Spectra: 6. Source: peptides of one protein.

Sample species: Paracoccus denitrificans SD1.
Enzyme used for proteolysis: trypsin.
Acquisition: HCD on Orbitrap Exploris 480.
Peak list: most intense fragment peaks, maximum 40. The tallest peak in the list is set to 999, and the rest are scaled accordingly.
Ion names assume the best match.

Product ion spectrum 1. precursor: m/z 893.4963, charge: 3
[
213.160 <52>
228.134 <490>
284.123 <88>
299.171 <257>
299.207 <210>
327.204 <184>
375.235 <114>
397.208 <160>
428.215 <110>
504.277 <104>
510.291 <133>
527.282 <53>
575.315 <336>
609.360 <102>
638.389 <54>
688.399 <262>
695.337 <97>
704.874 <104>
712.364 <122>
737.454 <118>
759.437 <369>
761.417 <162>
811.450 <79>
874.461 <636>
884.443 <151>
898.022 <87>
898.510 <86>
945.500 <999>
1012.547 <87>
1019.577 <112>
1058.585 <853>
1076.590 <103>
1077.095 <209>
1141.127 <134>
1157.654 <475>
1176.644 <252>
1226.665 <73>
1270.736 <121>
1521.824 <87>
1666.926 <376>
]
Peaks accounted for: y3 +SLR = 375.24, y4 +E = 504.28, y5 +A = 575.32, y6 +L = 688.40, y7 +A = 759.44, y8 +D = 874.46, y9 +A = 945.50, y10 +L = 1058.59, y11 +V = 1157.65, y12 +L = 1270.74, y16 = 1666.93, y17²⁺ +K = 898.02, y20²⁺ +ATA = 1019.58, y22²⁺ +EN = 1141.13, y23²⁺ +A = 1176.64, b3 +VGA = 228.13, b4 +V = 327.20, b6 +AE = 527.28, b8 +NA = 712.36, b10 +TA = 884.44, b11 +K = 1012.55, b15²⁺ = 704.87, b16 +L = 1521.82, b16²⁺ = 761.42, b8-NH3 = 695.34, a4 = 299.21, int(LV) = 213.16, int(PGE) = 284.12, int(GAVA) = 299.17, int(PGEL) = 397.21, int(PGELL) = 510.29, int(PGELLV) = 609.36
Suggested sequence: VGAVAENATAKPGELLVLADALAESLR - very strong

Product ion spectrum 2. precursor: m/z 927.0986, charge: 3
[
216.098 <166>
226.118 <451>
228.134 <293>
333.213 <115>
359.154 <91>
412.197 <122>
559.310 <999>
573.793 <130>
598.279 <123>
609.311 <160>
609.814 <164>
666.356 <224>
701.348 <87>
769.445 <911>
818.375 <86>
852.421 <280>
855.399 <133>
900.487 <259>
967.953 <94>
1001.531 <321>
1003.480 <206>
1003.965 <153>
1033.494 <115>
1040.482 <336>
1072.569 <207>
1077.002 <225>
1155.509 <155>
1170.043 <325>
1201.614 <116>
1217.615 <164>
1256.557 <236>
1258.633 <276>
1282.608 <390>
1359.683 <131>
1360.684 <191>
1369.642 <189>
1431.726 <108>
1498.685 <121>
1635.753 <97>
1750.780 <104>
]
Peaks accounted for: y6 = 666.36, y8 +GE = 852.42, y10 +GM = 1040.48, y11 +D = 1155.51, y12 +T = 1256.56, y13 +L = 1369.64, y14 +E = 1498.69, y15 +H = 1635.75, y15²⁺ = 818.38, y16 +D = 1750.78, y18²⁺ +AI = 967.95, y20²⁺ +FA = 1077.00, y21²⁺ +W = 1170.04, y23²⁺ +PQ = 1282.61, y23³⁺ = 855.40, b2 +NT = 216.10, int(PQW) = 412.20
Suggested sequence: NTPQWFAAIDHELTDGMGEYGGTIR - very strong

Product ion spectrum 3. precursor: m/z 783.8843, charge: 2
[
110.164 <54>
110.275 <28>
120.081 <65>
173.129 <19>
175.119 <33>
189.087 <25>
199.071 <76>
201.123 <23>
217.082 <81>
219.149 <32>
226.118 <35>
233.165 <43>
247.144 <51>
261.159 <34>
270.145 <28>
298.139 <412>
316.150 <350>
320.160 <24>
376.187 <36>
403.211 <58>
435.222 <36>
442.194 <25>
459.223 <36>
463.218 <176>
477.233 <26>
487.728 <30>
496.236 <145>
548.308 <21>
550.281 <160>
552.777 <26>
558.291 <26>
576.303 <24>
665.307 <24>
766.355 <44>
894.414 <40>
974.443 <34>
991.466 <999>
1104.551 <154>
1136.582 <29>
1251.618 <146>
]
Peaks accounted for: y1 +R = 175.12, y3 +PM = 403.21, y4 +F = 550.28, y5 +D = 665.31, y6 +T = 766.36, y7 +Q = 894.41, y8 +P = 991.47, y8²⁺ = 496.24, y9 +L = 1104.55, y9²⁺ = 552.78, y10 +F = 1251.62, b2 +DT = 217.08, b3 +V = 316.15, b4 +F = 463.22, b5 +L = 576.30, y8-NH3 = 974.44, y8-NH3²⁺ = 487.73, b2-H2O = 199.07, b3-H2O = 298.14, b5-H2O = 558.29, a2 = 189.09, a4 = 435.22, a5 = 548.31, int(TV-CO) = 173.13, int(TV) = 201.12, int(VF-CO) = 219.15, int(PQ) = 226.12, int(FL-CO) = 233.17, int(VF) = 247.14, int(FL) = 261.16, int(PQTD) = 442.19, imm F = 120.08
Suggested sequence: DTVFLPQTDFPMR - very strong

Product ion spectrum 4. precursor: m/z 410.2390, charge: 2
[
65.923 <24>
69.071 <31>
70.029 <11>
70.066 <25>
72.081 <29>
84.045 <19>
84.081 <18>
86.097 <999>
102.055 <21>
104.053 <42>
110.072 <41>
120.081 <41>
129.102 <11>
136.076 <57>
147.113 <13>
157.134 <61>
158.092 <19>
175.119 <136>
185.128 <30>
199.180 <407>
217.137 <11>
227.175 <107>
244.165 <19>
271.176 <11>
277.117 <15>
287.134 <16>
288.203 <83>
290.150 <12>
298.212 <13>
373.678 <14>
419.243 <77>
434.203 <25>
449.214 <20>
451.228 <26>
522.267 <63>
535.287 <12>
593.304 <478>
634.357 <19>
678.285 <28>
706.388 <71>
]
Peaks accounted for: y1 +R = 175.12, y3 +FE = 451.23, y4 +A = 522.27, y5 +A = 593.30, y6 +I = 706.39, b2 +II = 227.18, b3 +A = 298.21, y1-NH3 = 158.09, y2-NH3 = 287.13, y3-NH3 = 434.20, a2 = 199.18, int(IA-CO) = 157.13, int(IA) = 185.13, int(FE) = 277.12, int(AAF) = 290.15, imm E-H2O = 84.05, imm L/I = 86.10, imm E = 102.06, imm F = 120.08
Suggested sequence: IIAAFER - very strong

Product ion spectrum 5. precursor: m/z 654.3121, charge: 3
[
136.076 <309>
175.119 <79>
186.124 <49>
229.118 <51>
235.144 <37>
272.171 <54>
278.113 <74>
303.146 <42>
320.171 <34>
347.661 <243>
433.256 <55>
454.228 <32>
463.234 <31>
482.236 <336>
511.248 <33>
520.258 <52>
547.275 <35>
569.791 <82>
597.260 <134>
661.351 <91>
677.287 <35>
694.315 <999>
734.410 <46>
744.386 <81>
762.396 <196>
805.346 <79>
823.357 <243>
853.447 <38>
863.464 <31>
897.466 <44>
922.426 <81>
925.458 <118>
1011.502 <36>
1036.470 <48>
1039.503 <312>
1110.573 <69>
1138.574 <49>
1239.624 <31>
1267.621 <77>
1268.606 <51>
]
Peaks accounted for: y1 +R = 175.12, y4 +GSY = 482.24, y5 +D = 597.26, y6 +P = 694.32, y6²⁺ = 347.66, y7 +E = 823.36, y8 +V = 922.43, y9 +N = 1036.47, b2 +YR = 320.17, b3 +L = 433.26, b5 +PM = 661.35, b6 +T = 762.40, b7 +Y = 925.46, b7²⁺ = 463.23, b8 +N = 1039.50, b8²⁺ = 520.26, b9 +V = 1138.57, b9²⁺ = 569.79, b10 +E = 1267.62, y6-NH3 = 677.29, y7-H2O = 805.35, b2-NH3 = 303.15, b6-H2O = 744.39, b7-H2O²⁺ = 454.23, b8-H2O²⁺ = 511.25, a7 = 897.47, a8 = 1011.50, a9 = 1110.57, a10 = 1239.62, int(VE) = 229.12, int(YN) = 278.11, imm Y = 136.08
Suggested sequence: YRLPMTYNVEPDGSYR - very strong

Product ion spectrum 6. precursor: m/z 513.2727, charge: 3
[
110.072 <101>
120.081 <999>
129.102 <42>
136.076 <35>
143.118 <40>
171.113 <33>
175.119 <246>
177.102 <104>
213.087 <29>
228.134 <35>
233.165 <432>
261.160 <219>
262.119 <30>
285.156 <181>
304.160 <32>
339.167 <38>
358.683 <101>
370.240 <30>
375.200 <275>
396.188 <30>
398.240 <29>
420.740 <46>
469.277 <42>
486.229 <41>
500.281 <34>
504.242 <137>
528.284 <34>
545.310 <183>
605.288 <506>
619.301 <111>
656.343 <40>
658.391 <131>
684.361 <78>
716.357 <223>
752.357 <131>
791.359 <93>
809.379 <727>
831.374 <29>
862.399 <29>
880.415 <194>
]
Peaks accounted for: y1 +R = 175.12, y2 +E = 304.16, y3 +A = 375.20, y4 +E = 504.24, y5 +T = 605.29, y6 +F = 752.36, y7 +G = 809.38, y8 +A = 880.42, b2 +FI = 261.16, b5 +LGN = 545.31, b6 +L = 658.39, y4-H2O = 486.23, y7-H2O = 791.36, y7-H2O²⁺ = 396.19, y8-H2O = 862.40, b5-NH3 = 528.28, a2 = 233.17, int(LG-CO) = 143.12, int(LG) = 171.11, int(NL) = 228.13, int(LGN) = 285.16, int(ILGN) = 398.24, imm F = 120.08
Suggested sequence: FILGNLAGFTEAER - very strong

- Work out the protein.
  Isoleucine--tRNA ligase (ileS, A1B835).

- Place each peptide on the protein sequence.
  DTVFLPQTDFPMR (27-39), VGAVAENATAKPGELLVLADALAESLR (284-310), YRLPMTYNVEPDGSYR (386-401), NTPQWFAAIDHELTDGMGEYGGTIR (460-484), IIAAFER (554-560), FILGNLAGFTEAER (723-736).

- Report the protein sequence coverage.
  The coverage comes to 102 of 987 residues, or 10%.